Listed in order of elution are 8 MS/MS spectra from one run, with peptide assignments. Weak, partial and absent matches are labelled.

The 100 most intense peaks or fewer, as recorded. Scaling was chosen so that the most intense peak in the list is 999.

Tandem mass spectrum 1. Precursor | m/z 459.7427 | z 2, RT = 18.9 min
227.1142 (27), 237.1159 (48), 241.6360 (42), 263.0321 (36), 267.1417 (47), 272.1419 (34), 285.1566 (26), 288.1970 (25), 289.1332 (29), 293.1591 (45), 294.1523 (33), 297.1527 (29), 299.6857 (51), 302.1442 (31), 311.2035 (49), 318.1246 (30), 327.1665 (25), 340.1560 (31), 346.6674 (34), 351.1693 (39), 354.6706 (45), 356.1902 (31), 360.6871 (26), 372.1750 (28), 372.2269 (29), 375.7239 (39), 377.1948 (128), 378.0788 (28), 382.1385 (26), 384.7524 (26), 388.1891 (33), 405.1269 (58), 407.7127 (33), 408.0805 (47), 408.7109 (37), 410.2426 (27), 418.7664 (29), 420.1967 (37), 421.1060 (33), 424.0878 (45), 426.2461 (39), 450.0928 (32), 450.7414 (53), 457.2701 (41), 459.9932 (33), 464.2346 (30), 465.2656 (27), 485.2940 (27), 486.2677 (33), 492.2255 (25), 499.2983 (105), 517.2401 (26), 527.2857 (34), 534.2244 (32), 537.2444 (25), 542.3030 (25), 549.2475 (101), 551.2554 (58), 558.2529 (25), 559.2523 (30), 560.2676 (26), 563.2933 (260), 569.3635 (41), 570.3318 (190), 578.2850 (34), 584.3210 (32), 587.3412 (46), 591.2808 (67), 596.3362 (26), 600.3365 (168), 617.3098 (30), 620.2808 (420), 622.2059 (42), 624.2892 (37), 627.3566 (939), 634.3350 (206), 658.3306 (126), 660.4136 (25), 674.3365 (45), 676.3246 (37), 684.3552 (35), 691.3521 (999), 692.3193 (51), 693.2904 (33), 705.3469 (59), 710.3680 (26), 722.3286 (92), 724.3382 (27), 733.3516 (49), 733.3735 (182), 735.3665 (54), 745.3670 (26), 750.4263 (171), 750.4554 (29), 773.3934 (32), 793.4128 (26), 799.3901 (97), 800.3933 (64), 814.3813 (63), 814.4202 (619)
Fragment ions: no ion series assigned
Best hit: unknown
Observed mass: 917.471 Da

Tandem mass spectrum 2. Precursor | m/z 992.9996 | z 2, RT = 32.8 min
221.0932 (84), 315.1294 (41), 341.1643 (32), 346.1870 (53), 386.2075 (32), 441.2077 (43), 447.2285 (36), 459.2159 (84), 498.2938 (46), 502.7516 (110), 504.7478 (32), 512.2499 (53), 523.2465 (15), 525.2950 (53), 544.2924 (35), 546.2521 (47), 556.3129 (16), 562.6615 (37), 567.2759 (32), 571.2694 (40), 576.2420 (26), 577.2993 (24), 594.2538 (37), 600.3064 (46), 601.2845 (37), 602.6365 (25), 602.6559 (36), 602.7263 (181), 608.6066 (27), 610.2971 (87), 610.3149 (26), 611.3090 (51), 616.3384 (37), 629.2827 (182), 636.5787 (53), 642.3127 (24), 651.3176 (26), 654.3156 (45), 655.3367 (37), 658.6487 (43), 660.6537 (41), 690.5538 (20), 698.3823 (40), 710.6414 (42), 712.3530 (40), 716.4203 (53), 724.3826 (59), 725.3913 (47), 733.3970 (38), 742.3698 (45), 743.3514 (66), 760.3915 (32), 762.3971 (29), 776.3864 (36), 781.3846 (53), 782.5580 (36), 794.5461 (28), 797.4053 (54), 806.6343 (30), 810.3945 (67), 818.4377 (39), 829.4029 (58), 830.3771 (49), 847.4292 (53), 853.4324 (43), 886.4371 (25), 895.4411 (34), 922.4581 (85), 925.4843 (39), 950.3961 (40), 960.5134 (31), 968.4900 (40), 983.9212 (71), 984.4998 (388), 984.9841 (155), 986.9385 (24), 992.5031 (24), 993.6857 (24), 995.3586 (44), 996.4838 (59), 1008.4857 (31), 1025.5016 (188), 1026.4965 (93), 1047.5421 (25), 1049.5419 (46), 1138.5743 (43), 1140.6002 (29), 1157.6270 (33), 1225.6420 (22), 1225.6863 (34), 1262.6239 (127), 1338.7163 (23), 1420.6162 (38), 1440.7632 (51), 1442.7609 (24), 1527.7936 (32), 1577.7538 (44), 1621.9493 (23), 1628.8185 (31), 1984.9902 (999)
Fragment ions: 346.1870 is y3+, 441.2077 is b5-H2O+, 447.2285 is y4+, 459.2159 is b5+, 504.7478 is y9-NH3++, 546.2521 is b6+, 610.2971 is y5+, 629.2827 is b7-H2O+, 742.3698 is b8-H2O+, 743.3514 is b8-NH3+, 760.3915 is b8+, 810.3945 is y7+, 829.4029 is b9-H2O+, 830.3771 is b9-NH3+, 847.4292 is b9+, 960.5134 is b10+, 984.4998 is prec-NH3++, 1008.4857 is y9-NH3+, 1025.5016 is y9+, 1026.4965 is y9+ isotope, 1047.5421 is b11+, 1138.5743 is y10+, 1225.6420 is y11+, 1262.6239 is b13+, 1338.7163 is y12+, 1984.9902 is prec+
Best hit: AASQTSTLSLSQSLYTNGR (0.99)
Bonds covered: 12 of 18 | Observed mass: 1983.985 Da | Cleavage: one end was not made by the enzyme

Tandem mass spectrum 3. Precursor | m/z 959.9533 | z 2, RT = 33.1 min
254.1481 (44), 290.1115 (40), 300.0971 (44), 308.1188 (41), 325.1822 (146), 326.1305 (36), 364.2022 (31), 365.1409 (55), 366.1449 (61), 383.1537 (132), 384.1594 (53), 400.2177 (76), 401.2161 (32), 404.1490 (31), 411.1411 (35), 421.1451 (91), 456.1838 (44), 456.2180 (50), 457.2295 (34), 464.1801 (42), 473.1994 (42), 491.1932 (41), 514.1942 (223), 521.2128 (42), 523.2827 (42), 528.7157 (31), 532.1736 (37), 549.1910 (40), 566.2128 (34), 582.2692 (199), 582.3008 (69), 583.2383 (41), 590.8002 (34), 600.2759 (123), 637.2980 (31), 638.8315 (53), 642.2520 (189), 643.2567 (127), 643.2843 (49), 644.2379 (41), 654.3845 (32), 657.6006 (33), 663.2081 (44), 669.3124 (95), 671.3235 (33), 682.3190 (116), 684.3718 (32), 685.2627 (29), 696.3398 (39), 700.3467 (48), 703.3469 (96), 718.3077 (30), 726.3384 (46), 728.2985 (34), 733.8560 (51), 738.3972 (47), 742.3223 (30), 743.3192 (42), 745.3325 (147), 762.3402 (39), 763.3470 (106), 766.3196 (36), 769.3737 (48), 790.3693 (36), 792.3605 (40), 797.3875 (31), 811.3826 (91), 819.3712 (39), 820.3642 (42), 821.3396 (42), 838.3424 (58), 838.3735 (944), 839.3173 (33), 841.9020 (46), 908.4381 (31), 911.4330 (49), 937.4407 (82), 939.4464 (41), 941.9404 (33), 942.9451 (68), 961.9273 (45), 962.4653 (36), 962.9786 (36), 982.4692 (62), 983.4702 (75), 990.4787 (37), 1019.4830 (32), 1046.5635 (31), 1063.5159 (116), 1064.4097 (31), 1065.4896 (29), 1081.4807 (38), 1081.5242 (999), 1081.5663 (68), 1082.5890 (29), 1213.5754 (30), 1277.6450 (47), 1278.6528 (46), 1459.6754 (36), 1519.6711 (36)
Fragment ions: 254.1481 is b3-H2O+, 308.1188 is y3-H2O+, 326.1305 is y3+, 365.1409 is y4-H2O+, 383.1537 is y4+, 384.1594 is y4+ isotope, 400.2177 is b4+, 514.1942 is y5+, 600.2759 is PVQMGS internal, 642.2520 is y6+, 643.2567 is y6+ isotope, 669.3124 is b7+, 726.3384 is b8+, 820.3642 is y8-H2O+, 821.3396 is y8-NH3+, 838.3735 is y8+, 937.4407 is y9+, 1063.5159 is b11-H2O+, 1065.4896 is y10+, 1081.5242 is b11+, 1277.6450 is b13+, 1278.6528 is b13+ isotope, 1519.6711 is y15+
Best hit: ATVQGPDGQQVPVQMGSYG (0.99)
Bonds covered: 10 of 18 | Observed mass: 1917.892 Da | Cleavage: one end was not made by the enzyme

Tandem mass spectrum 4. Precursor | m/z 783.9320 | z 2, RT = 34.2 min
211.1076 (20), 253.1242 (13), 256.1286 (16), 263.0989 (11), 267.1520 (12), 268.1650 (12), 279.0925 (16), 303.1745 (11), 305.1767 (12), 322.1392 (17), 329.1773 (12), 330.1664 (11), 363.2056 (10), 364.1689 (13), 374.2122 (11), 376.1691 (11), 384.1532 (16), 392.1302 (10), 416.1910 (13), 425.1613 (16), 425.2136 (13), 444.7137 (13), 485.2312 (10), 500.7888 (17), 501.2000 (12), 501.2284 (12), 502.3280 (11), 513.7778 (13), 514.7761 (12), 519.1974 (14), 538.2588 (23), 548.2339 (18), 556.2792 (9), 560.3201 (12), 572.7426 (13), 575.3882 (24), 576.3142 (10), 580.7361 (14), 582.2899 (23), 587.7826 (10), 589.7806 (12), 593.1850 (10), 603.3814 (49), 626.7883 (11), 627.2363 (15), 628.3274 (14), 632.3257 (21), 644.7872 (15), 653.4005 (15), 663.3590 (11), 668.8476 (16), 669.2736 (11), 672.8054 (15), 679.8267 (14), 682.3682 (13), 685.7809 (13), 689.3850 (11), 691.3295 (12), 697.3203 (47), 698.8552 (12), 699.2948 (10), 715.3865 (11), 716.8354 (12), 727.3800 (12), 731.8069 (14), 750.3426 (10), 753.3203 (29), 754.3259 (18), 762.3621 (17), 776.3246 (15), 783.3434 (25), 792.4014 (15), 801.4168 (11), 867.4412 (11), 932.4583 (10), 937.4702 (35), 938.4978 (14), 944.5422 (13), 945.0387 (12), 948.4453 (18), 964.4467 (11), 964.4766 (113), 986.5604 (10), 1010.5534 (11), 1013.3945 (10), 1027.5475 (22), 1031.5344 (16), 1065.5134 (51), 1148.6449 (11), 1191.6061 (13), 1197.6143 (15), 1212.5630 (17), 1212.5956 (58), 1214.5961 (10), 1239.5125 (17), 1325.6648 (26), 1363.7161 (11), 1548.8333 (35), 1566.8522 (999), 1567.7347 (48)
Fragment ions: 305.1767 is y3+, 425.2136 is y8-H2O++, 582.2899 is y5+, 603.3814 is b5+, 682.3682 is b12++, 697.3203 is y6+, 964.4766 is y9+, 1065.5134 is y10+, 1148.6449 is b10+, 1212.5956 is y11+, 1325.6648 is y12+, 1363.7161 is b12+, 1566.8522 is prec+
Best hit: KLLFTPAVDYNTGK (0.99)
Bonds covered: 9 of 13 | Observed mass: 1565.849 Da | Cleavage: one end was not made by the enzyme

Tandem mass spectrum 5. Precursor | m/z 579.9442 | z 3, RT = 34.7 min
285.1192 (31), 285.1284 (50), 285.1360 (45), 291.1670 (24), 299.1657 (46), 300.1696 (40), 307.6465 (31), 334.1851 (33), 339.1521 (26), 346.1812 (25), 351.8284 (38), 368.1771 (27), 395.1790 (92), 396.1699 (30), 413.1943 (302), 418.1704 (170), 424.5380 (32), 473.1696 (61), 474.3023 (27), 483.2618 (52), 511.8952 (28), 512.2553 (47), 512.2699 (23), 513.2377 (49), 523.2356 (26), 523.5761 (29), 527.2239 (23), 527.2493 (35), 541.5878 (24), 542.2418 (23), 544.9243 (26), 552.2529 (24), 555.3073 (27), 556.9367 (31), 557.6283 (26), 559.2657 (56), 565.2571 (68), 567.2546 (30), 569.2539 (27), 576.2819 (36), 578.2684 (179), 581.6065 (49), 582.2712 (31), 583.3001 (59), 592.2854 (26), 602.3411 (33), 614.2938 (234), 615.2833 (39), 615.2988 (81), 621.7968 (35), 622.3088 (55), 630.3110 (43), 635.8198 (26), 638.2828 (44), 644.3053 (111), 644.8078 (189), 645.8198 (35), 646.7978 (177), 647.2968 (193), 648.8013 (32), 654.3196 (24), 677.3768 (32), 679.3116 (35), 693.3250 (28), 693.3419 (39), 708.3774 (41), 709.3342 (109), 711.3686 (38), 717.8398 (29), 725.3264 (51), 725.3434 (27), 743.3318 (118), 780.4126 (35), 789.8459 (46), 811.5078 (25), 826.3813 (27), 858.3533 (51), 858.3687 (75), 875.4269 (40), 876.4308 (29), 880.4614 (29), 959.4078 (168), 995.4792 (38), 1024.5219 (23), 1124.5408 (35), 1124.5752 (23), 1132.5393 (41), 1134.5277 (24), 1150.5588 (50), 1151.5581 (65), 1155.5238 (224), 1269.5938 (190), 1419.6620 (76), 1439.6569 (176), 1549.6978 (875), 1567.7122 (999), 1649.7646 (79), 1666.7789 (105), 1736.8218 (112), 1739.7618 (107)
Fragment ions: 285.1360 is FH internal, 299.1657 is b3+, 307.6465 is y5++, 334.1851 is HPV internal, 413.1943 is QFH internal, 418.1704 is y3+, 542.2418 is PVTDE internal, 569.2539 is y10-H2O++, 578.2684 is y10++, 583.3001 is b5+, 614.2938 is y5+, 615.2988 is y5+ isotope, 646.7978 is y11++, 647.2968 is y11++ isotope, 725.3264 is y6-H2O+, 743.3318 is y6+, 858.3687 is y7+, 880.4614 is b8+, 959.4078 is y8+, 995.4792 is b9+, 1124.5408 is b10+, 1155.5238 is y10+, 1439.6569 is y12+, 1549.6978 is y13-H2O+, 1567.7122 is y13+, 1649.7646 is y14-NH3+, 1666.7789 is y14+
Best hit: AVQFHPVTDEPVHFD (0.99)
Bonds covered: 10 of 14 | Observed mass: 1736.811 Da | Cleavage: one end was not made by the enzyme

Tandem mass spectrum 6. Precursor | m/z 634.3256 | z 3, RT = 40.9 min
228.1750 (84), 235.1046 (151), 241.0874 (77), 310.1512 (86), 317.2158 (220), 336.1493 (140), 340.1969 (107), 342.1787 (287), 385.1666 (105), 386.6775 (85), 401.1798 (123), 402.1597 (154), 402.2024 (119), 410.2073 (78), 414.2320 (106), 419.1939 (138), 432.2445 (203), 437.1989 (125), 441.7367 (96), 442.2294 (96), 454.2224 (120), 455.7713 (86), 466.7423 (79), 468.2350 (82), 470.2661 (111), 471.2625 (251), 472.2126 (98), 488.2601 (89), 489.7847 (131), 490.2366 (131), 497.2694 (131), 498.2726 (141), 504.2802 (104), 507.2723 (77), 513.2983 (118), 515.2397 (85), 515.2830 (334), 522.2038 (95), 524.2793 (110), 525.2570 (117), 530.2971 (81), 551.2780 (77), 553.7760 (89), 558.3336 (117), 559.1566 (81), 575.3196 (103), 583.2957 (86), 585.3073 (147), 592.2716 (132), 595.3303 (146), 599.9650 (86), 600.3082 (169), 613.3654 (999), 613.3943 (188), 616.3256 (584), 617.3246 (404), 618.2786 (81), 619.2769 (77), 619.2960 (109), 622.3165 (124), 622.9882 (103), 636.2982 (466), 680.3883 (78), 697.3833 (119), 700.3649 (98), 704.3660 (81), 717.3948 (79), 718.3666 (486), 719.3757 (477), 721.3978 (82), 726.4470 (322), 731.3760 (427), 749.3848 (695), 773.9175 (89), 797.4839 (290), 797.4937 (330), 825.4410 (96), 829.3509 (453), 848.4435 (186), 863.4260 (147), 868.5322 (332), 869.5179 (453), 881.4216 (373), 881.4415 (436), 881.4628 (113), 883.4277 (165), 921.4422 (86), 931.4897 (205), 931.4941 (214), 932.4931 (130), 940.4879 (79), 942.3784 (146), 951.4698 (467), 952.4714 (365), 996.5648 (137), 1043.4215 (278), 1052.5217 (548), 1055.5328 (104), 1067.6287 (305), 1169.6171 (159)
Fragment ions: 235.1046 is b2+, 317.2158 is y3+, 336.1493 is b3+, 402.1597 is TNAN(deam) internal, 414.2320 is y4-H2O+, 419.1939 is b4-H2O+, 432.2445 is y4+, 437.1989 is b4+, 468.2350 is y9-NH3++, 490.2366 is b5-H2O+, 600.3082 is y6-NH3+, 618.2786 is b6-H2O+, 636.2982 is b6+, 697.3833 is y13++, 700.3649 is y7-H2O+, 718.3666 is y7+, 731.3760 is b7-H2O+, 749.3848 is b7+, 848.4435 is b8+, 863.4260 is y8-H2O+, 881.4415 is y8+, 931.4897 is b9-H2O+, 932.4931 is b9-H2O+ isotope
Best hit: AYTTAQLVTAYTNAN(deam)LGK (0.80) / AYTTAQLVTAYTN(deam)ANLGK (0.10)
The fragments leave the site open.
Observed mass: 1899.955 Da

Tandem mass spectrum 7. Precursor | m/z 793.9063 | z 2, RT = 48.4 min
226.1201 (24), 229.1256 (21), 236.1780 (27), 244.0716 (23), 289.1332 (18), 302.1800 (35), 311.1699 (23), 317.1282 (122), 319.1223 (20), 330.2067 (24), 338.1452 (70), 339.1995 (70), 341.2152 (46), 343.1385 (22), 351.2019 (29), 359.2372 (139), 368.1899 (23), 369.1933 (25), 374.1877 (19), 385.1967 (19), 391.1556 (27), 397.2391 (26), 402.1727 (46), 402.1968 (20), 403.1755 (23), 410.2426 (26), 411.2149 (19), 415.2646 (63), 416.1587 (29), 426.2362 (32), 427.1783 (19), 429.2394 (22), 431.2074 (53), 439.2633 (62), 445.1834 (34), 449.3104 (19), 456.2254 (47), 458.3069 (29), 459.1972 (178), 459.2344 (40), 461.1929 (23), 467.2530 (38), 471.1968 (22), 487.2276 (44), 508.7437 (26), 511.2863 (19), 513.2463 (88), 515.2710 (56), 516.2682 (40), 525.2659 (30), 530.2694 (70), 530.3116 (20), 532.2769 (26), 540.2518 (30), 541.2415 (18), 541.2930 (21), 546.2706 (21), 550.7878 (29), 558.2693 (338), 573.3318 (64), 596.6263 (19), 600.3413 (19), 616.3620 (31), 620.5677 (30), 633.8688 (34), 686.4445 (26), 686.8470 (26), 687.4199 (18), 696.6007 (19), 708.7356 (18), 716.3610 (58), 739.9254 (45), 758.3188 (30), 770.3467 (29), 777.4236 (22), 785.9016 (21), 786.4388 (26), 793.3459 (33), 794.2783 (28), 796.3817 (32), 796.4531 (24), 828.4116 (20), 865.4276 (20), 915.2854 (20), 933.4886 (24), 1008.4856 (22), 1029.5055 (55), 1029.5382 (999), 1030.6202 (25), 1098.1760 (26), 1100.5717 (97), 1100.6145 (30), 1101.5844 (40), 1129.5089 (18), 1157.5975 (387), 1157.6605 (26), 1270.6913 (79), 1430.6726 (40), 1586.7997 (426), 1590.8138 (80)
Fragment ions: 229.1256 is y2-NH3+, 289.1332 is a3+, 317.1282 is b3+, 339.1995 is LGAP internal, 359.2372 is y3+, 458.3069 is y4+, 459.2344 is a5+, 487.2276 is b5+, 515.2710 is y9++, 530.2694 is a6+, 540.2518 is b6-H2O+, 550.7878 is y10++, 558.2693 is b6+, 573.3318 is y5+, 770.3467 is b8+, 1029.5382 is y9+, 1100.5717 is y10+, 1101.5844 is y10+ isotope, 1129.5089 is b11+, 1157.5975 is y11+, 1270.6913 is y12+, 1586.7997 is prec+
Best hit: VGC(cam)LGAPDMIDVIAR (0.99)
Bonds covered: 8 of 14 | Observed mass: 1585.798 Da | Cleavage: one end was not made by the enzyme

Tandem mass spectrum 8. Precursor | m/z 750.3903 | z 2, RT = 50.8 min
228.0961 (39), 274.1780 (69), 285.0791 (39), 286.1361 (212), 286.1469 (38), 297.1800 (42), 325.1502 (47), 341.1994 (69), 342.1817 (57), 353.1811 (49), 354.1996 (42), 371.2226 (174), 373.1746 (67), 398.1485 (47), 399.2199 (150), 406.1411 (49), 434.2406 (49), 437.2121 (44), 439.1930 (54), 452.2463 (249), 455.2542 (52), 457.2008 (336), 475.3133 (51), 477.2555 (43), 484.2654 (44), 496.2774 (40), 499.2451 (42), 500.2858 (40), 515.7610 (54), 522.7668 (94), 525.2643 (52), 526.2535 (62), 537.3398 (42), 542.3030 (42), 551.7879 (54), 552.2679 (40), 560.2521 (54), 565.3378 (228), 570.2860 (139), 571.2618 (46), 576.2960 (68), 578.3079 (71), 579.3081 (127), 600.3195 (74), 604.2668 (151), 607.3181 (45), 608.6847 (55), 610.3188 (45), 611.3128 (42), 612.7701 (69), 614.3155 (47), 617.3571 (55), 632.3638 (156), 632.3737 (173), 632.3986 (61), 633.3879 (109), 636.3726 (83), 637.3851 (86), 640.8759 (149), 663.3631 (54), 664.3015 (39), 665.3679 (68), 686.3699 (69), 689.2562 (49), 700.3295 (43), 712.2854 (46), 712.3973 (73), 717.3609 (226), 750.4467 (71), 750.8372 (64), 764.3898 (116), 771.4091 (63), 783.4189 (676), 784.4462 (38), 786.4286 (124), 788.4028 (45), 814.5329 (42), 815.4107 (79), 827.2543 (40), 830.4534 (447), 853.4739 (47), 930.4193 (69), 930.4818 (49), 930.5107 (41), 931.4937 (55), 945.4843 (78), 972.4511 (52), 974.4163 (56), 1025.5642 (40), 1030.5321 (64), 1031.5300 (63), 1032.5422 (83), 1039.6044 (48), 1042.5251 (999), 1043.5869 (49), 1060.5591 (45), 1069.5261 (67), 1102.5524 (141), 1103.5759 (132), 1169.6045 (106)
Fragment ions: 439.1930 is b6-H2O+, 457.2008 is b6+, 552.2679 is b7-H2O+, 570.2860 is b7+, 686.3699 is y7+, 717.3609 is b8+, 783.4189 is y8+, 930.4818 is y9+, 1025.5642 is y10-H2O+, 1043.5869 is y10+, 1069.5261 is b12+
Best hit: DAGAAAIFPPGTVIAE (0.85)
Bonds covered: 5 of 15 | Observed mass: 1498.766 Da | Cleavage: one end was not made by the enzyme

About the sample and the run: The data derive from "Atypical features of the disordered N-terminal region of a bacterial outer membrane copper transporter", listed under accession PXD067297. The sample derives from Caulobacter vibrioides NA1000. Caulobacter vibrioides strains with mutated or truncated PcoB (outer membrane copper transporter) and PcoA were compared by proteomics of periplasmic/outer membrane fractions. The study asks how the PcoB N-terminal domain affects PcoA and PcoB abundance and stability. Conditions of this sample: strain: NA1000; medium: PYE. Peptides were produced with trypsin as the protease. Instrument of acquisition: timsTOF Pro.